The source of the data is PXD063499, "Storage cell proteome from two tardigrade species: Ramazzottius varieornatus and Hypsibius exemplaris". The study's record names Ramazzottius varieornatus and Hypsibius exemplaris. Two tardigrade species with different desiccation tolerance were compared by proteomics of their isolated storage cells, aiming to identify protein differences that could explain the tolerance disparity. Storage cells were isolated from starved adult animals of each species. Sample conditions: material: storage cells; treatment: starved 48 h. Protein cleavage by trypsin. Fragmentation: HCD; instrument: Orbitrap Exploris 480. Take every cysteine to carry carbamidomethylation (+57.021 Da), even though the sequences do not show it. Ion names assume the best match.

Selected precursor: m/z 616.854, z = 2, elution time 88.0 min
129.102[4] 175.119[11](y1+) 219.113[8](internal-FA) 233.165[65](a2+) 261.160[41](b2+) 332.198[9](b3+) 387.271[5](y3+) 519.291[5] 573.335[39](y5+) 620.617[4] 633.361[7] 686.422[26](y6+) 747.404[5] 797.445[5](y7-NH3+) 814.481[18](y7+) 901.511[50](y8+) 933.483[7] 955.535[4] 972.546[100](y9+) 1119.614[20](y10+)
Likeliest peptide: IFASQLGEVLR
Certainty: 0.99
Elemental formula: C56H93N15O16 | Matched intensity: 91% | Bonds covered: 8 of 10 | Measured neutral mass: 1231.693 Da | Order not shown by the fragments: G7-E8, V9-L10